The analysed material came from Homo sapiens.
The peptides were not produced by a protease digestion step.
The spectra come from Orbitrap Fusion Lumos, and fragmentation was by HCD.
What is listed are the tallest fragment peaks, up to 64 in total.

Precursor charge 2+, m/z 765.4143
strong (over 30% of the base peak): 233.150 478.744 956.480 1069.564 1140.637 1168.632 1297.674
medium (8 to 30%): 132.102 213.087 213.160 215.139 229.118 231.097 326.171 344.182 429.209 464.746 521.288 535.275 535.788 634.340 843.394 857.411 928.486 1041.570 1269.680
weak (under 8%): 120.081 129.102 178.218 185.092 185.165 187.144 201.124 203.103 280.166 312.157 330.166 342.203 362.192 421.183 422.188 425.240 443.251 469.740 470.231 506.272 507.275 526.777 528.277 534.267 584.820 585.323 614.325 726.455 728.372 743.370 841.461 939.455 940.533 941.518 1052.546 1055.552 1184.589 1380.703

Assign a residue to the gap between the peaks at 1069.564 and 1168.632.
A difference of 99.068 is observed; it matches valine (V), residue mass 99.068.

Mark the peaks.
132.102 y1
233.150 y2
362.192 y3
229.118 b2
614.325 b5
743.370 b6
857.411 b7
429.209 b7²⁺
956.480 b8
478.744 b8²⁺
1069.564 b9
1168.632 b10
584.820 b10²⁺
1297.674 b11
215.139 y2-H2O
344.182 y3-H2O
443.251 y4-H2O
939.455 b8-NH3
469.740 b8-H2O²⁺
470.231 b8-NH3²⁺
1052.546 b9-NH3
526.777 b9-NH3²⁺
1380.703 b12-H2O
201.124 a2
928.486 a8
1041.570 a9
1140.637 a10
1269.680 a11
185.165 int. VL-CO
203.103 int. ET-CO
213.087 int. ET-H2O
213.160 int. VL
231.097 int. ET
312.157 int. VET-H2O
330.166 int. VET
342.203 int. LVE
585.323 b10²⁺ isotope

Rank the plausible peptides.
1. IDQTRENVLVETL	firm

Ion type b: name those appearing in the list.
b2, b5, b6, b7, b8, b9, b10 and b11.

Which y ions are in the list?
y1, y2 and y3.

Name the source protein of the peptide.
Amine oxidase [flavin-containing] B (MAOB, P27338), residues 238 to 250.